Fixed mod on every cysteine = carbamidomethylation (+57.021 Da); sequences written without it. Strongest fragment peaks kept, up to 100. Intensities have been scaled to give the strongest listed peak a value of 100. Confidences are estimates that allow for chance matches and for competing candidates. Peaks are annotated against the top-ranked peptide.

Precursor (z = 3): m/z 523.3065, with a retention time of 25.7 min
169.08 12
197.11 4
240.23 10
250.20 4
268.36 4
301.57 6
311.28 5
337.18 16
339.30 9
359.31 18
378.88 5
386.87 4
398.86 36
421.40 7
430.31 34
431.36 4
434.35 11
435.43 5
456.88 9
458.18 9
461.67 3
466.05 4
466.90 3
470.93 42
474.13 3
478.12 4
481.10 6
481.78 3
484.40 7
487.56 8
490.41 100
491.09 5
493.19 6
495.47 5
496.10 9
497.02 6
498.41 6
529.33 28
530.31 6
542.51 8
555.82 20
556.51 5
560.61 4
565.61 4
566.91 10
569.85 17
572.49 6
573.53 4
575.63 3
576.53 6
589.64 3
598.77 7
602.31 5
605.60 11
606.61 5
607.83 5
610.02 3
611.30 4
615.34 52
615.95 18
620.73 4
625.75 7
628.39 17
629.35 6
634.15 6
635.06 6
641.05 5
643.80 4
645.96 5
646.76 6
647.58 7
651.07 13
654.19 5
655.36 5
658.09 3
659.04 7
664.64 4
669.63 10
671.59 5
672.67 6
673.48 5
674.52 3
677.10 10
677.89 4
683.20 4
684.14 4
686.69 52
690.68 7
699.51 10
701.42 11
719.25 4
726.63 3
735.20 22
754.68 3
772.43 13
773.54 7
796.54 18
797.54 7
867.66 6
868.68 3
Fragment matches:
359.31 y3
430.31 y4
529.33 y5
628.39 y6
699.51 y7
796.54 y8
398.86 y8(2+)
566.91 y11(2+)
615.34 y12(2+)
651.07 y13(2+)
686.69 y14(2+)
458.18 y14(3+)
735.20 y15(2+)
490.41 y15(3+)
197.11 b2
339.30 b4
701.42 b7
772.43 b8
470.93 b10(2+)
569.85 b12(2+)
605.60 b13(2+)
250.20 b3-18
169.08 a2
240.23 a3
434.35 y9(2+) or y13(3+)
431.36 y4 M+1
530.31 y5 M+1
629.35 y6 M+1
773.54 b8 M+1
797.54 y8 M+1
Interpretation: VPAAPHKAPAVVAPSR
Posterior probability: 0.99
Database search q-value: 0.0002
Observed mass: 1566.898 Da
Order not shown by the fragments: H6-K7, P14-R16

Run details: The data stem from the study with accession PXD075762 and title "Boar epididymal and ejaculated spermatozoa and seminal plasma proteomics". Source species: Sus scrofa domesticus. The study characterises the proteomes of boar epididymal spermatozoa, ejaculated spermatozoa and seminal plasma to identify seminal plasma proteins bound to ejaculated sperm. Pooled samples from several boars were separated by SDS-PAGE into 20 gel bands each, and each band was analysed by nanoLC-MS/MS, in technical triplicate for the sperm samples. Proteolysis: trypsin. Spectra were recorded on LTQ Orbitrap Velos using CID fragmentation. Fragment masses are of low resolution, good to about 0.5 m/z.